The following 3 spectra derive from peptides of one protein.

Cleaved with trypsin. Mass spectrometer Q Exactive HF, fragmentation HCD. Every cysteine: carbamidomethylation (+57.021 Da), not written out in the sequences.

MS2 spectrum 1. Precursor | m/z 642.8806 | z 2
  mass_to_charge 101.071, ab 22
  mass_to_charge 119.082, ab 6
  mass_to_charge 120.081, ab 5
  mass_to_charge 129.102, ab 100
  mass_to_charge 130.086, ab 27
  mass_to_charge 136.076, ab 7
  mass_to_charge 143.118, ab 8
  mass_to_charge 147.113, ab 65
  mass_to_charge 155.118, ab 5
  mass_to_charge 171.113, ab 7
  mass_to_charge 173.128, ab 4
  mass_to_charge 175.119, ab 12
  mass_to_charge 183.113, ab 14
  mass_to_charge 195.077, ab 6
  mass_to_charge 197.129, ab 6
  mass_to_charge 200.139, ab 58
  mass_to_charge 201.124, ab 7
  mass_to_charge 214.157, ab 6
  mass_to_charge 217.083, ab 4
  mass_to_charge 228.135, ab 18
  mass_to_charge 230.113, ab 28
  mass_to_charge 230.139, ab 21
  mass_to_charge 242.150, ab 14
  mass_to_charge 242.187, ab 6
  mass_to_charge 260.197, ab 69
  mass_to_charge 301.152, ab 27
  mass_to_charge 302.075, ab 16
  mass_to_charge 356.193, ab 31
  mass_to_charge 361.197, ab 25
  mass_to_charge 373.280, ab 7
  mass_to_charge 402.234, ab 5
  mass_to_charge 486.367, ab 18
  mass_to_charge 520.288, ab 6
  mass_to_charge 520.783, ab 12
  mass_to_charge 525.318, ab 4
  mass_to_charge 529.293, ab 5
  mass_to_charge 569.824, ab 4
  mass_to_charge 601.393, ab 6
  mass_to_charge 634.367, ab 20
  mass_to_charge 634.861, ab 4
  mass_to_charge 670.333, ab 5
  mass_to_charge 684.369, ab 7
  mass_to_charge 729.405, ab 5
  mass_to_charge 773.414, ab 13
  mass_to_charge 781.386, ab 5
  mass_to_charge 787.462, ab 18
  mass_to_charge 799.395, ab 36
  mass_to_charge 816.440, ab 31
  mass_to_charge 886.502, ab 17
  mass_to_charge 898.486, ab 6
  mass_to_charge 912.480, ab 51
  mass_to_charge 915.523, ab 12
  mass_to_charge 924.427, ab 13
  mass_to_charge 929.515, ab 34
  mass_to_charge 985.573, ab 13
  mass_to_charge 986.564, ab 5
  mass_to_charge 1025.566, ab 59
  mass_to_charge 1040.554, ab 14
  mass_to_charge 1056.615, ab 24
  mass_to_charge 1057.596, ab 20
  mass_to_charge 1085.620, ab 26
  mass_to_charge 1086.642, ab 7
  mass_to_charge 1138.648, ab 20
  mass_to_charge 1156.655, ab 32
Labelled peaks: [(147.11, "y1"), (260.20, "y2"), (373.28, "y3"), (486.37, "y4"), (601.39, "y5"), (787.46, "y7"), (915.52, "y8"), (1085.62, "y10"), (1156.66, "y11"), (200.14, "b2"), (684.37, "b7"), (799.40, "b8"), (912.48, "b9"), (1025.57, "b10"), (1138.65, "b11"), (569.82, "b11(2+)"), (129.10, "y1-18"), (130.09, "y1-17"), (242.19, "y2-18"), (898.49, "y8-17"), (183.11, "b2-17"), (781.39, "b8-18"), (634.37, "p-17(2+)"), (143.12, "int(GL-28)"), (171.11, "int(GL)"), (214.16, "int(LQ-28)"), (242.15, "int(LQ)"), (101.07, "immonium Q")]
Leading candidate: KAGLQADDIILK
Probability correct: 0.99
Other contenders: none
Further peaks fit a co-eluting peptide: TQAVLGNLNEVK (2+), giving b2 230.11, b3 301.15, y7 773.41, y8 886.50, y9 985.57

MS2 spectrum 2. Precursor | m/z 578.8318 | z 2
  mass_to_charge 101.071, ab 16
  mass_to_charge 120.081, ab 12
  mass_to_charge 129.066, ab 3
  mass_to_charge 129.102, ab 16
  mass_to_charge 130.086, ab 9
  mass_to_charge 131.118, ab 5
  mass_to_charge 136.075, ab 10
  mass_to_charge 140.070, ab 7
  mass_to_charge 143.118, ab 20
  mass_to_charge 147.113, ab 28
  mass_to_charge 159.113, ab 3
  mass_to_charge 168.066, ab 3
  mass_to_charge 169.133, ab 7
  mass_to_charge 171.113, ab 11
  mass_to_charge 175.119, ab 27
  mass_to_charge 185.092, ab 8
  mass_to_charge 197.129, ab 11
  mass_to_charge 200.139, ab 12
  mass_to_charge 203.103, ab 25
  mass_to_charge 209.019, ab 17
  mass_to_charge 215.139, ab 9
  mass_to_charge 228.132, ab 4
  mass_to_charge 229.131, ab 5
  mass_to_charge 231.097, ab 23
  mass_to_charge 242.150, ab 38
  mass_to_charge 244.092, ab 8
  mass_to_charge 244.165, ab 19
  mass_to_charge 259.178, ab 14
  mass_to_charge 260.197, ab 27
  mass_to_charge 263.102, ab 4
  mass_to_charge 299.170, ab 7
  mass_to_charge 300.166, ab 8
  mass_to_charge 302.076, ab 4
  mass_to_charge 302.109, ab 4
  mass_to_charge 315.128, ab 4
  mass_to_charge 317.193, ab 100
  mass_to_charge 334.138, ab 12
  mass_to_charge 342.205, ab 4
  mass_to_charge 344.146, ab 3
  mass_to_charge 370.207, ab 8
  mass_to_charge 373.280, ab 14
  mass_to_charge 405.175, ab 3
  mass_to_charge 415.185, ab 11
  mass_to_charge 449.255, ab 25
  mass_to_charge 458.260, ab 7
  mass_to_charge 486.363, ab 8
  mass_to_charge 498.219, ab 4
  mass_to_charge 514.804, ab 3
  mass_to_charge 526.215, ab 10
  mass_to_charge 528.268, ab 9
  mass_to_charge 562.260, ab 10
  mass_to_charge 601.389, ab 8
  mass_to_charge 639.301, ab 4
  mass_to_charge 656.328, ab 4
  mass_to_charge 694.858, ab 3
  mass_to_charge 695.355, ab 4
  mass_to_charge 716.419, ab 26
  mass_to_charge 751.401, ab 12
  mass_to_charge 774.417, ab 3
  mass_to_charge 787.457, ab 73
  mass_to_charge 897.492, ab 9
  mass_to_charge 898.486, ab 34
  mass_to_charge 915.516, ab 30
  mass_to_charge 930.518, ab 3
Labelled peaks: [(147.11, "y1"), (260.20, "y2"), (373.28, "y3"), (486.36, "y4"), (601.39, "y5"), (716.42, "y6"), (787.46, "y7"), (915.52, "y8"), (458.26, "y8(2+)"), (514.80, "y9(2+)"), (129.07, "b2"), (242.15, "b3"), (370.21, "b4"), (129.10, "y1-18"), (130.09, "y1-17"), (897.49, "y8-18"), (898.49, "y8-17"), (449.26, "y8-18(2+)"), (101.07, "a2"), (143.12, "int(GL-28)"), (171.11, "int(GL)"), (299.17, "int(GLQ)"), (315.13, "int(QAD)"), (344.15, "int(DDI)"), (415.19, "int(ADDI)")]
Leading candidate: AGLQADDIILK
Probability correct: 0.99
Other contenders: none

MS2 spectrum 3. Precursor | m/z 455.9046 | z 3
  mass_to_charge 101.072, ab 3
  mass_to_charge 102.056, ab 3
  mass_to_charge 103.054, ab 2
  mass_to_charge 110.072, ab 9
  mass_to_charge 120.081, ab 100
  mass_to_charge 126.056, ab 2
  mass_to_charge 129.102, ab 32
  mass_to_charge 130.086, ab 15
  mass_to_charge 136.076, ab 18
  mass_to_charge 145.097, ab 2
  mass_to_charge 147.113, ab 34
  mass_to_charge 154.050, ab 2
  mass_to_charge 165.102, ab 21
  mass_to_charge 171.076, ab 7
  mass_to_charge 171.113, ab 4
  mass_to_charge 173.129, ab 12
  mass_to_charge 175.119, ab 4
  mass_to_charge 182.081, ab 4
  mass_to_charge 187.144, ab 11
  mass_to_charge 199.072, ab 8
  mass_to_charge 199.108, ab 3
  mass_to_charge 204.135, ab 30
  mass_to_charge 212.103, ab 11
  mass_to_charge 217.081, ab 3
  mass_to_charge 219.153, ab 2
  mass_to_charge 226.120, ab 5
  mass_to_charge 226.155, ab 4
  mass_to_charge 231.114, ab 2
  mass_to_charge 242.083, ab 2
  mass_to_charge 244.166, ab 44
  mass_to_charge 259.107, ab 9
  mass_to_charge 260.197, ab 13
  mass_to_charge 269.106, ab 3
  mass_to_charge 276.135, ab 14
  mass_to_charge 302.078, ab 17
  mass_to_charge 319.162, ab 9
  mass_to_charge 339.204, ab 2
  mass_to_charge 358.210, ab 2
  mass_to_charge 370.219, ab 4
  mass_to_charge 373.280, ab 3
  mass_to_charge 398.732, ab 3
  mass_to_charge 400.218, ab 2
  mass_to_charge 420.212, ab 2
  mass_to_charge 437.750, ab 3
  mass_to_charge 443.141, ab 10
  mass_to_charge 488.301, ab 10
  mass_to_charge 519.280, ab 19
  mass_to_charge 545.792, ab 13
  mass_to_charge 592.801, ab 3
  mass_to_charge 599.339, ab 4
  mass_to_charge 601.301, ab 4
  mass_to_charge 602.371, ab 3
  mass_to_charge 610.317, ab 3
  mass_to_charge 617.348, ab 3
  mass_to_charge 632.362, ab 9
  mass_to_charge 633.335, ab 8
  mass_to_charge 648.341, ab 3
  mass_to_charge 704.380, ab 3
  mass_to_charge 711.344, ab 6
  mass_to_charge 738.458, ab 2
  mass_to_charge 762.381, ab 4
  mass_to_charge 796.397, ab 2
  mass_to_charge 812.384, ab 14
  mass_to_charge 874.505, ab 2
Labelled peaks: [(147.11, "y1"), (204.14, "y2"), (319.16, "y3"), (519.28, "y5"), (632.36, "y6"), (874.51, "y8"), (437.75, "y8(2+)"), (545.79, "y10(2+)"), (276.14, "b2"), (129.10, "y1-18"), (130.09, "y1-17"), (400.22, "y4-18"), (259.11, "b2-17"), (601.30, "b11-18(2+)"), (199.07, "int(TD-18)"), (217.08, "int(TD)"), (101.07, "immonium Q"), (120.08, "immonium F")]
Leading candidate: FQTDNKLTVDGK
Probability correct: 0.99
Other contenders: none

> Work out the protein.
Peptidase S41 (BSQ49_06310, A0A3Q8C9M8, Liquorilactobacillus hordei).

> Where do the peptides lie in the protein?
KAGLQADDIILK (144-155), AGLQADDIILK (145-155), FQTDNKLTVDGK (440-451).

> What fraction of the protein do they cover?
Coverage by residue: 24 of 485 (5%).